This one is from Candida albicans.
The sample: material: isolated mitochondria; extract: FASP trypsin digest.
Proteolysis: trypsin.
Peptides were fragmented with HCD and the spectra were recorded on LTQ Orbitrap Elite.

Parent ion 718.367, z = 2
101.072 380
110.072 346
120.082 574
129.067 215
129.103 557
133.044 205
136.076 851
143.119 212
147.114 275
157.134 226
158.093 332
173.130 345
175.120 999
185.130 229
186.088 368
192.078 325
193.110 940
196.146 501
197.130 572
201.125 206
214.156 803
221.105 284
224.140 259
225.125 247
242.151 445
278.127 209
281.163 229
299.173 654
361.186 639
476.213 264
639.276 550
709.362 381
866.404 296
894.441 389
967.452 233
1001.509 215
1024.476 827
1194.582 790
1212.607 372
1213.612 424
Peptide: QLGLGTNIYDADR
Confidence in the match: 99%
Elemental formula: C61H98N18O22
Theoretical neutral mass: 1434.7103 Da
Explained intensity: 53%
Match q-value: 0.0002
Stretches of unproven order: Q1-L2, N7-I8, A11-D12
Fragment assignments: a1 at 101.072 | immonium Y at 136.076 | y1-NH3 at 158.093 | y1 at 175.120 | a2 at 214.156 | b2-H2O at 224.140 | b2-NH3 at 225.125 | b2 at 242.151 | b3-H2O at 281.163 | b3 at 299.173 | y3 at 361.186 | y4 at 476.213 | y5 at 639.276 | parent-H2O++ at 709.362 | y7 at 866.404 | y8 at 967.452 | y9 at 1024.476 | y11 at 1194.582